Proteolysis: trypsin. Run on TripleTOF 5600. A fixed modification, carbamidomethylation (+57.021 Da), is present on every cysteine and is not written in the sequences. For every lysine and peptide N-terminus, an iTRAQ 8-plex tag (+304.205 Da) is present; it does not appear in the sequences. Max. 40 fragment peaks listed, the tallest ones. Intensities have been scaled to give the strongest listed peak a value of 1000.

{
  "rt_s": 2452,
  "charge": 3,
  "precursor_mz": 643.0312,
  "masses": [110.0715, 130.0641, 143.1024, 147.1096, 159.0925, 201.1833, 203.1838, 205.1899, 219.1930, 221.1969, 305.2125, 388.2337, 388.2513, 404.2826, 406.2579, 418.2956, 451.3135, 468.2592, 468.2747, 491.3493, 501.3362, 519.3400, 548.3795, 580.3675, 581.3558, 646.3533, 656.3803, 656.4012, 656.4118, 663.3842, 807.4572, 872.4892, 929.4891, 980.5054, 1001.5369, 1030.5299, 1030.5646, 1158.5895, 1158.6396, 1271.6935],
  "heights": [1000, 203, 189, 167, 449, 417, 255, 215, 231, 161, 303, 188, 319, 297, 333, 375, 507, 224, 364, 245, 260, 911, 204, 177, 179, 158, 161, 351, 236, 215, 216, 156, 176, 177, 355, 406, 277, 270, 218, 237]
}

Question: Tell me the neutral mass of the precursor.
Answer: Multiplying (m/z − 1.00728) by 3 gives a neutral mass of 1926.072 Da.

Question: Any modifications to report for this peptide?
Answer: Modifications to report: none.

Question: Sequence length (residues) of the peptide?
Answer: A total of 14 residues.

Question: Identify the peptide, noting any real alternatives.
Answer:
* TLHLQTGNLLNWGR | near certain

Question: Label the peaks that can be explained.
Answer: y8+ at 929.4891, y9+ at 1030.5299, y10+ at 1158.5895, y11+ at 1271.6935, b1+ at 406.2579, b2+ at 519.3400, b3+ at 656.4012, b2-H2O+ at 501.3362, a2+ at 491.3493, immonium H at 110.0715, immonium W at 159.0925, tag ion at 305.2125

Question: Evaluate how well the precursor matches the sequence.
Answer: Expected m/z 643.0320; deviation -1.3 ppm.